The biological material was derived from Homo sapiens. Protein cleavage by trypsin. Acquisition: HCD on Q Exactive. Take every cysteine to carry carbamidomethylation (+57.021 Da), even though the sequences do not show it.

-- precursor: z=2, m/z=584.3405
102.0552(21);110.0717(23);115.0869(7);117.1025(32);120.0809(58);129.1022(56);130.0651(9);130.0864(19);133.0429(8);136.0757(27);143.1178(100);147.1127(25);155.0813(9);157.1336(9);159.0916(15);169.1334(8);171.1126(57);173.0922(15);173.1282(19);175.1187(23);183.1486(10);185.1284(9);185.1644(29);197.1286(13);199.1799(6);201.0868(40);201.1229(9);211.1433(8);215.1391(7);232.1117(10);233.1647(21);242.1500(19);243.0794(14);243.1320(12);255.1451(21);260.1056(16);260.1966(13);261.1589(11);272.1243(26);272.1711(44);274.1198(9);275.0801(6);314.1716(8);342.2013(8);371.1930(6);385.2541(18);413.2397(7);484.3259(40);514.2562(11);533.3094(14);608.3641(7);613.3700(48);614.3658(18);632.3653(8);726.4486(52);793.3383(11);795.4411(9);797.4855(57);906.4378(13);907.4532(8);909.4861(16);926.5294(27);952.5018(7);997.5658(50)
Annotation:
imm(E) 102.0552
a2 143.1178
internal AL-CO 157.1336
b2 171.1126
internal AQ(deam)-CO 173.0922
y1 175.1187
internal IP-CO 183.1486
internal AL 185.1284
internal AQ(deam) 201.0868
internal IP 211.1433
internal LE-CO 215.1391
b3 242.1500
internal LE 243.1320
y2-NH3 255.1451
internal AQ(deam)A 272.1243
y2 272.1711
internal Q(deam)AL 314.1716
internal LEV 342.2013
b4 371.1930
y3 385.2541
internal ALEV 413.2397
y4 484.3259
y5 613.3700
y6 726.4486
y7 797.4855
y8 926.5294
y9 997.5658
Assignment: AVAQ(deam)ALEVIPR
Estimated probability: 0.99
Modifications: deamidation on Q4
Chemical formula: C52H90N14O16
Precursor mass error: +0.4 ppm
Backbone bonds with an ion: 9 of 10
Protein: T-complex protein 1 subunit gamma (CCT3, P49368)
Position in protein: 439-449
Protein's organism: Homo sapiens
Precursor neutral mass: 1166.666 Da
Order not fixed by the main ion series: A1-V2